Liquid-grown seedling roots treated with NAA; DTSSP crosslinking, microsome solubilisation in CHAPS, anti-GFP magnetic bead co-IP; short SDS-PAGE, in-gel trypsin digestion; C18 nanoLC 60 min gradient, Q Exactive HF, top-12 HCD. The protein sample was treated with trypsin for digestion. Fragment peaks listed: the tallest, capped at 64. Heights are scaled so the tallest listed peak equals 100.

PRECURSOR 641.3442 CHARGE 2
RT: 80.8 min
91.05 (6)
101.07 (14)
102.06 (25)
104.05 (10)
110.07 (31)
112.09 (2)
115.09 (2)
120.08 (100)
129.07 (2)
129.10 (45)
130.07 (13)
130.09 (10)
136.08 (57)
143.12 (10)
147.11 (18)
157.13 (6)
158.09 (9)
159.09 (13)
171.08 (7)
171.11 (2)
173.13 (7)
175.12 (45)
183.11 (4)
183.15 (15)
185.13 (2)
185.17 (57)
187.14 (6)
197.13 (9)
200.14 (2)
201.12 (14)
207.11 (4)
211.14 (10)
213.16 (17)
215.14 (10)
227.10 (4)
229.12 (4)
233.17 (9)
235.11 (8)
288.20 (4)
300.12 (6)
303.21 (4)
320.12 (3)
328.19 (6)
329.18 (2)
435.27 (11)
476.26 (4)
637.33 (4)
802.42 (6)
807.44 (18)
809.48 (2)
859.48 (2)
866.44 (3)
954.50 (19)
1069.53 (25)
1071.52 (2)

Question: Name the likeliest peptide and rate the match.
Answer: VIDFGLSDFIR (confidence 0.99)

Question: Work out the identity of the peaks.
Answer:
Imm-R-NH3	112.09
Imm-F	120.08
int(GL-CO)	143.12
y1-NH3	158.09
int(GL)	171.11
int(LS-CO)	173.13
y1	175.12
int(LS-H2O)	183.11
a2	185.17
int(LS)	201.12
b2	213.16
int(ID)	229.12
y2	288.20
int(DFG)	320.12
b3	328.19
y3	435.27
y5	637.33
y7	807.44
y8	954.50
y9	1069.53

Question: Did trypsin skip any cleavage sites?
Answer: Missed cleavages: none.